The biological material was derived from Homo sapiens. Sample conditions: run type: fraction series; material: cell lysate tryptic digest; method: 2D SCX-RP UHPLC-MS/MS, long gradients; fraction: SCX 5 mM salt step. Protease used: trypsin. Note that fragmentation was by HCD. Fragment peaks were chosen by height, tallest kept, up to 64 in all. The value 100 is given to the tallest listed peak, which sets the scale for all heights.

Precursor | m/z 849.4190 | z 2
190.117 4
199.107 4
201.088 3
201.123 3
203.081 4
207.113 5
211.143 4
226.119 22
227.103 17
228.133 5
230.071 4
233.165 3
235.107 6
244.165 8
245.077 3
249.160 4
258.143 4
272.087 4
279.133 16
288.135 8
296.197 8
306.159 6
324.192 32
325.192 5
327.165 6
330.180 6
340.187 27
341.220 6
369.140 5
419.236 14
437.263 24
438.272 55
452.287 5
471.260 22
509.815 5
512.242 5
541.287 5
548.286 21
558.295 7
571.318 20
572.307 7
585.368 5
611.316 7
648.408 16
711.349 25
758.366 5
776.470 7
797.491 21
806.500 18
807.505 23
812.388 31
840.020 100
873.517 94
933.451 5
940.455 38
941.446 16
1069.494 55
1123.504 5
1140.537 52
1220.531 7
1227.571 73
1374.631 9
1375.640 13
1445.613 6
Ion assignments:
306.159  y2
419.236  y3
548.286  y4
711.349  y5
812.388  y6
940.455  y7
1069.494  y8
1140.537  y9
1227.571  y10
1374.631  y11
324.192  b3
471.260  b4
558.295  b5
758.366  b7
1123.504  y9-NH3
611.316  b6-H2O
1375.640  b12-NH3
296.197  a3
Candidates:
1) [Gln->pyro-Glu]-QVIFSAEQTYELMR - 99%
PTMs: cyclisation to pyroglutamate on the N-terminus
Molecular formula: C76H116N18O24S
Calculated mass: 1696.8131 Da
Share of listed intensity explained: 40%
Species: Homo sapiens